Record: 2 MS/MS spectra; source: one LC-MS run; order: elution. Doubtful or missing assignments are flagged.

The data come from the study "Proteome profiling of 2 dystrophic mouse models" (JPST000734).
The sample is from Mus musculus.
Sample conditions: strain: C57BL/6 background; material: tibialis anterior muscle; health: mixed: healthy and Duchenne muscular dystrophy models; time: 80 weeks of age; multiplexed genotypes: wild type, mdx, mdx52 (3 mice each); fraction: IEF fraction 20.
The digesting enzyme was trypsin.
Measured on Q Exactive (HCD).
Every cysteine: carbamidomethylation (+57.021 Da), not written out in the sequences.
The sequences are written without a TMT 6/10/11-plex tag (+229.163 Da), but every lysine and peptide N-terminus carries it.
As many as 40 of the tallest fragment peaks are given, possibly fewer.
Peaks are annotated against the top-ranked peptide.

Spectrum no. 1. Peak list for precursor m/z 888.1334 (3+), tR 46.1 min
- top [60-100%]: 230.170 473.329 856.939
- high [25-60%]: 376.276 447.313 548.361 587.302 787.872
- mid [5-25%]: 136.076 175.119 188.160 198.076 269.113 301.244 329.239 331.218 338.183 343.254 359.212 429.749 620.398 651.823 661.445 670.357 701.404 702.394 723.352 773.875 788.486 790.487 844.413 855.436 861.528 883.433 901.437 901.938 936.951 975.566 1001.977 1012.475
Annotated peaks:
intact tag 230.17
a1 331.22
b1 359.21
y1 376.28
b5++ 429.75
y2 447.31
y3 548.36
b8++ 587.30
b9++ 651.82
y4 661.45
b4 702.39
b10++ 723.35
b11++ 787.87
y5 790.49
b12++ 844.41
y6 861.53
b13++ 901.44
b13++ M+1 901.94
b14++ 936.95
y7 975.57
Match: ELTERAEDEE(+14.02)EINAELTAK [medium, 80%]; else ELTERAEDE(+14.02)EEINAELTAK [very low, 5%]; else ELTERAEDEEE(+14.02)INAELTAK [very low, 5%]
From protein: Myosin-4 (Myh4, Q5SX39)

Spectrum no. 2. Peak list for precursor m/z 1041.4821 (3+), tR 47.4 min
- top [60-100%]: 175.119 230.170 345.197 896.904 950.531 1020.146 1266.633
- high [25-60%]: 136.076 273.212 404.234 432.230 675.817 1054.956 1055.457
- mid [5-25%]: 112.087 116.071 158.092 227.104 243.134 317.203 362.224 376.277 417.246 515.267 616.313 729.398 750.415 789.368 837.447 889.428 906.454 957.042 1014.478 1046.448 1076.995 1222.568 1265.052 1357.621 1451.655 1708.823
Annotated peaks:
imm(R-NH3) 112.09
imm(Y) 136.08
y1-NH3 158.09
y1 175.12
int. PE 227.10
intact tag 230.17
int. IE 243.13
a1 317.20
b1 345.20
a2 404.23
y3 417.25
b2 432.23
b3-CH4SO 515.27
b4-CH4SO 616.31
b5-CH4SO 729.40
y6 750.42
y7 837.45
b6-CH4SO 889.43
y8 950.53
prec-CH4SO+++ 1020.15
y19-NH3++ 1077.00
y12 1266.63
Match: DSM(+15.99)TLCW(+31.99)SRPETDGGSDISGYIIER [very low, 35%]